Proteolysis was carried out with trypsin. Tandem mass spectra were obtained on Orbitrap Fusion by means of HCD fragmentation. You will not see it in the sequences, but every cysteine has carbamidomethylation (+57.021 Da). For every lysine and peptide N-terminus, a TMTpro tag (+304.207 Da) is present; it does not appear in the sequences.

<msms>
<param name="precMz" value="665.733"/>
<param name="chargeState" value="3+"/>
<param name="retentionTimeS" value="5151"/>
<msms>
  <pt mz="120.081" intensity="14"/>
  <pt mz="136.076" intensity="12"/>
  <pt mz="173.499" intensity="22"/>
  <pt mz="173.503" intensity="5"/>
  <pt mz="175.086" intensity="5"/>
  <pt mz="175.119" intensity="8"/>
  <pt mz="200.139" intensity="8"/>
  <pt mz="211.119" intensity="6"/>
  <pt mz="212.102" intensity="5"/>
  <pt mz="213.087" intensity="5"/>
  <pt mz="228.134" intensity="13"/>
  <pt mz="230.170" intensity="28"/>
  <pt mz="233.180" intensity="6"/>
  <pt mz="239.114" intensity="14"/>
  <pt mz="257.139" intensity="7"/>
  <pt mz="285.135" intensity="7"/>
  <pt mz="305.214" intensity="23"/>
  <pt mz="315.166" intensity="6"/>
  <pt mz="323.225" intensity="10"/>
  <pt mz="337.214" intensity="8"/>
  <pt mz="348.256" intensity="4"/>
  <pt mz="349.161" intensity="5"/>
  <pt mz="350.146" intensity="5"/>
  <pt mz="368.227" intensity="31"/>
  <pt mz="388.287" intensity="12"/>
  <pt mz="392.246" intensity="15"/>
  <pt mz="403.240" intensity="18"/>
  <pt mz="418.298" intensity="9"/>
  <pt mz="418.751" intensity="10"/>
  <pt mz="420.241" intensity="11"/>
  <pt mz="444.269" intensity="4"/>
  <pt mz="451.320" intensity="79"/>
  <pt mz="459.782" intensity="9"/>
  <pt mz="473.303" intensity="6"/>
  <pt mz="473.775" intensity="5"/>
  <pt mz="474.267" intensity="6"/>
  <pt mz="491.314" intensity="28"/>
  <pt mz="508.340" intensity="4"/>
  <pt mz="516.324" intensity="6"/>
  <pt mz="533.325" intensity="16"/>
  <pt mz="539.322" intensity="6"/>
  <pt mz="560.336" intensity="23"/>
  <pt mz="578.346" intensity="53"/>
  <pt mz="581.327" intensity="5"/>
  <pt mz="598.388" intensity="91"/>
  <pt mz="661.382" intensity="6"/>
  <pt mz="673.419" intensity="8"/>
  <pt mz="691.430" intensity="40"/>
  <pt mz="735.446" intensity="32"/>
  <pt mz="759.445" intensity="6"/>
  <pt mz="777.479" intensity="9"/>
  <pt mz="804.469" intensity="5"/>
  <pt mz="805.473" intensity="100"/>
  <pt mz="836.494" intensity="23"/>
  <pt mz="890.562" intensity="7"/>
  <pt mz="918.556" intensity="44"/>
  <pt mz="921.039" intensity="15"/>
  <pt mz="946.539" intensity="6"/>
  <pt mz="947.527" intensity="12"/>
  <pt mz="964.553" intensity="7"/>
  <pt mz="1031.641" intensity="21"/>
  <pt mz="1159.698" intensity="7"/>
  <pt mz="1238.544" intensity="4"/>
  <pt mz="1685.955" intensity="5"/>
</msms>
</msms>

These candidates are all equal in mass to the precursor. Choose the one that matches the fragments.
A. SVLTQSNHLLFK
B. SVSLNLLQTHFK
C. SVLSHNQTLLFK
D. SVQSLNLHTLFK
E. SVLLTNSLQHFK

Selected: B, SVSLNLLQTHFK. Match counts for b and y ions: 4 for A, 16 for B, 5 for C, 4 for D and 6 for E.

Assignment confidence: 99%
Fragment annotation: {"y1": 451.32, "y2": 598.39, "y3": 735.45, "y3^2": 368.23, "y4": 836.49, "y4^2": 418.75, "y5": 964.55, "y6^2": 539.32, "b1": 392.25, "b2": 491.31, "b3": 578.35, "b4": 691.43, "b5": 805.47, "b6": 918.56, "b7": 1031.64, "b8": 1159.70, "y5-H2O": 946.54, "y5-NH3": 947.53, "y5-H2O^2": 473.78, "y5-NH3^2": 474.27, "b2-H2O": 473.30, "b3-H2O": 560.34, "b4-H2O": 673.42, "a5": 777.48, "a6": 890.56, "internal LN-CO": 200.14, "internal TH-CO": 211.12, "internal LN": 228.13, "internal TH": 239.11, "internal HF-CO": 257.14, "internal HF": 285.14, "internal SLN": 315.17, "imm(F)": 120.08, "whole tag": 305.21}